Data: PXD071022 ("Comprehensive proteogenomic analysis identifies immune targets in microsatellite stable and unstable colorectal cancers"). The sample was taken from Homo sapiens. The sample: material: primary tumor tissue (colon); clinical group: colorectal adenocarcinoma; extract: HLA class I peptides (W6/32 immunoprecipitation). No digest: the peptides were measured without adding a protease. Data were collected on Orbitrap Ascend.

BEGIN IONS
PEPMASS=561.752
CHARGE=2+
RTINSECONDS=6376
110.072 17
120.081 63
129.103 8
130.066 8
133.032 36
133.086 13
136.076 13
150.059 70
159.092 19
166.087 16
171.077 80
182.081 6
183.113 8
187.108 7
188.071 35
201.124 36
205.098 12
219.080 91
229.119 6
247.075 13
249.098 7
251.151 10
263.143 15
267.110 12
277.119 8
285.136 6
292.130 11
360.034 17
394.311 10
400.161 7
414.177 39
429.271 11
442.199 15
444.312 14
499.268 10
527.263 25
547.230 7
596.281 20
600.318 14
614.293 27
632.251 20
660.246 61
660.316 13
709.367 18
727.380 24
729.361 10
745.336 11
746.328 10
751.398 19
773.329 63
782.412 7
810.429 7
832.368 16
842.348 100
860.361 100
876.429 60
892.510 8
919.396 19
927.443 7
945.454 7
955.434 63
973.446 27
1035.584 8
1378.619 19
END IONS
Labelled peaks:
860.361 → b7
842.348 → b7-H2O
219.080 → a2
150.059 → y1
773.329 → b6
955.434 → b8-H2O
120.081 → immonium F
660.246 → b5
876.429 → y7
414.177 → internal-FEH
201.124 → internal-IS
973.446 → b8
527.263 → internal-FEHI
632.251 → a5
110.072 → immonium H
263.143 → y2
600.318 → y5
247.075 → b2
267.110 → internal-EH
745.336 → a6
251.151 → internal-HI
729.361 → y6
183.113 → internal-IS-H2O
277.119 → internal-FE
249.098 → internal-EH-H2O
945.454 → a8
Interpretation: DMFEHISLM
ID confidence: 0.99
Chemical formula: C49H75N11O15S2; Cleavages seen: 7 of 8; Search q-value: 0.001; Neutral mass: 1121.489 Da; Order taken from the database: D1-M2
Likely co-fragmented peptide: FHDFLGDSW, 2+, precursor 562.25. Ions: y1 205.098, b2 285.136, y2 292.130, b3 400.161, b4 547.230, b5 660.316, b7 832.368, b8 919.396